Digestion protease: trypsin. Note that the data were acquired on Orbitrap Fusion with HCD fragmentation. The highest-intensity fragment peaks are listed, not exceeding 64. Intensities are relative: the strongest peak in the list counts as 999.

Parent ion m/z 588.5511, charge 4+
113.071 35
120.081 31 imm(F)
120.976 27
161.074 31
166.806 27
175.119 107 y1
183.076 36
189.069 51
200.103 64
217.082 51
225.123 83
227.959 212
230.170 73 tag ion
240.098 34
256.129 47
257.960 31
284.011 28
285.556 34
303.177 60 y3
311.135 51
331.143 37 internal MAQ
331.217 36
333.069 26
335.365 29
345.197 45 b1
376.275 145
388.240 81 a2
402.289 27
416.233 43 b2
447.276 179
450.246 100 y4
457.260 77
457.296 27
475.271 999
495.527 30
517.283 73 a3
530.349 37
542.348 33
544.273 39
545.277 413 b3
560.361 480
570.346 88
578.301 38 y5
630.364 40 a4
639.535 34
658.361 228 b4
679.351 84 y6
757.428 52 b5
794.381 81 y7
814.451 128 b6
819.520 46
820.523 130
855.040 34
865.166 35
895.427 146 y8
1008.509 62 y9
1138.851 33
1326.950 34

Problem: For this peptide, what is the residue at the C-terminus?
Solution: Arginine, i.e. R.

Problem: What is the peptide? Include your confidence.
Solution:
1) [+229.1629]-DAEIVGMAQQALTDTQFGAR (confident)

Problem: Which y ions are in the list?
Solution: y1, y3, y4, y5, y6, y7, y8 and y9.

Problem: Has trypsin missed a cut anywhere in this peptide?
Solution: No, none.